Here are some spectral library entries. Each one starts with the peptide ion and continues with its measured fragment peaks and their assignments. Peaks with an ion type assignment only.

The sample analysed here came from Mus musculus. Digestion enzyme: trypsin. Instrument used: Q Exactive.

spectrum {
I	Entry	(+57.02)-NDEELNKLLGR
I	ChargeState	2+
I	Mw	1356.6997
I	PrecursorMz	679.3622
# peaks
102.056	0.226 immonium E
112.088	0.141 immonium R-NH3
144.078	0.499 a1+
158.094	0.118 y1-NH3+
172.073	0.214 b1+
175.120	0.460 y1+
215.115	0.195 y2-NH3+
232.142	1.000 y2+
243.147	0.147 NK internal
245.078	0.139 DE internal
259.103	0.325 a2+
270.073	0.369 b2-NH3+
287.100	0.892 b2+
328.198	0.074 y3-NH3+
345.227	0.890 y3+
356.230	0.085 LNK internal
374.123	0.121 DEE internal
399.118	0.310 b3-NH3+
416.144	0.327 b3+
458.311	0.888 y4+
469.313	0.102 LNKL internal
471.794	0.091 y8++
527.309	0.209 y9-H2O++
528.163	0.153 b4-NH3+
536.314	0.275 y9++
545.187	0.412 b4+
584.825	0.076 y10-H2O++
585.315	0.080 y10-NH3++
586.407	0.414 y5+
593.827	0.234 y10++
670.353	0.115 precursor-H2O++
670.849	0.558 precursor-NH3++
683.423	0.150 y6-NH3+
700.451	0.988 y6+
796.504	0.107 y7-NH3+
813.534	0.859 y7+
924.565	0.080 y8-H2O+
925.554	0.131 y8-NH3+
942.578	0.692 y8+
996.462	0.088 b8-NH3+
1053.604	0.091 y9-H2O+
1054.600	0.116 y9-NH3+
1071.624	0.617 y9+
1186.648	0.201 y10+
}
Estimated confidence: very likely, 90%

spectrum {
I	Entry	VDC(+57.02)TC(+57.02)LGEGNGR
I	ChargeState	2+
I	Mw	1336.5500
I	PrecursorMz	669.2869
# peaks
133.044	0.447 immonium C(cam)
187.109	0.167 a2+
215.105	0.185 b2+
276.066	0.154 DC(+57.02) internal
375.136	0.205 b3+
403.207	0.351 y4+
589.273	1.000 y6+
702.364	0.595 y7+
862.391	0.523 y8+
963.438	0.277 y9+
}
Estimated confidence: near certain, 99%